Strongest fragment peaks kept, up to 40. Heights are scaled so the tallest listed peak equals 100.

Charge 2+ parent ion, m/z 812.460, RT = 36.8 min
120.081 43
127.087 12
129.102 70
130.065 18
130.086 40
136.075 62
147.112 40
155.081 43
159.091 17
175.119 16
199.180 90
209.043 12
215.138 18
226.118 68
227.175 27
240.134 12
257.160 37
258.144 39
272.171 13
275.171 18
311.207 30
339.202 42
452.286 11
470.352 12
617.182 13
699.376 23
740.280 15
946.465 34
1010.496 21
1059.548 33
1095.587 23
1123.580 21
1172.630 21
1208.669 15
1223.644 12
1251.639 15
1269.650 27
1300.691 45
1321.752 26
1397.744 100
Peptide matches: {"LLPGALIELMYIQK + a sodium ion in place of a proton (+21.982 Da) (site open)": 0.90}
Precursor neutral mass: 1622.905 Da
Annotated peaks: 1397.744 [y12]; 199.180 [a2]; 129.102 [y1-H2O]; 226.118 [int. PGA]; 136.075 [immonium Y]; 1300.691 [y11]; 155.081 [int. PG]; 339.202 [int. LPGA]; 147.112 [y1]; 130.086 [y1-NH3]; 258.144 [y2-NH3]; 257.160 [y2-H2O]; 946.465 [y7]; 1059.548 [y8]; 227.175 [b2]; 699.376 [y12++]; 1172.630 [y9]; 275.171 [y2]; 127.087 [int. PG-CO]; 452.286 [b5]

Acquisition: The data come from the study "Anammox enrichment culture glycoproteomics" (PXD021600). Species listed for the study: Candidatus Kuenenia stuttgartensis and Candidatus Brocadia sapporoensis. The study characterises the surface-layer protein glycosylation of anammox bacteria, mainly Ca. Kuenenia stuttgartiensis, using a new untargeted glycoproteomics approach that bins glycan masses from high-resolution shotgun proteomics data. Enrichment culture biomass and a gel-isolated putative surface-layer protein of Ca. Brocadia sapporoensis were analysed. Recorded for this sample: material: enrichment culture biomass. The peptides come from proteins digested with trypsin. Mass spectrometer Q Exactive, fragmentation HCD.